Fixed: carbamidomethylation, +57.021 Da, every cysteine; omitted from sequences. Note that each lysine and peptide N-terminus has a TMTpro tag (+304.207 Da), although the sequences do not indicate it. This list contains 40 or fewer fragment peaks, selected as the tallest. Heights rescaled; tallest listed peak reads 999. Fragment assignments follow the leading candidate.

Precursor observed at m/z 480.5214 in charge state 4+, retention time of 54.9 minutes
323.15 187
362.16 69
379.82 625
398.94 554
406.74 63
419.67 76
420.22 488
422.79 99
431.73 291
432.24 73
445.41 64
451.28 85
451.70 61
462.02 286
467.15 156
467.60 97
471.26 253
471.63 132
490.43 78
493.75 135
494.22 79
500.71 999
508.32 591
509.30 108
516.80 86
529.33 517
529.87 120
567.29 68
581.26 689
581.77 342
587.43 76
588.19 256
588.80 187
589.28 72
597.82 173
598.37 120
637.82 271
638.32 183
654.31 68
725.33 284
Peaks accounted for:
- y(3)++, 323.15
- y(4)++, 379.82
- y(8)+++, 398.94
- b(1)+, 420.22
- y(9)+++ or b(5)-H2O++, 422.79
- b(5)++, 431.73
- y(1)+, 451.28
- b(6)++, 467.15
- y(6)++, 493.75
- y(11)+++, 500.71
- y(2)+, 508.32
- y(2)+ 13C, 509.30
- b(7)++, 516.80
- y(7)++, 529.33
- b(2)+, 567.29
- b(8)++, 581.26
- y(8)++, 597.82
- b(9)++, 637.82
- b(3)+, 654.31
- b(4)+, 725.33
Top hit: DFSAHAVELHGK
Certainty: confident
Lower-ranked matches: nothing close
PTMs: only the fixed ones | Molecular formula: C74[13C]14H137N19[15N]4O24 | Error: +0.4 ppm | Explained intensity: 71% | Bond coverage: 11 of 11 | Taxon: Streptomyces formicae | Precursor neutral mass: 1918.056 Da

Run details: The sample material stems from Streptomyces formicae. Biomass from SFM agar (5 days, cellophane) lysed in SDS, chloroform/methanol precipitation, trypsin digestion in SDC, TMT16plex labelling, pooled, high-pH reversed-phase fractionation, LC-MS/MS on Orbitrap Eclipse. Conditions of this sample: material: whole-cell biomass; medium: SFM agar; time: 5 days growth. Digestion enzyme: trypsin. The fragmentation method was CID, and the measurements were made on Orbitrap Eclipse. The fragment scans are low resolution (about ±0.5 m/z).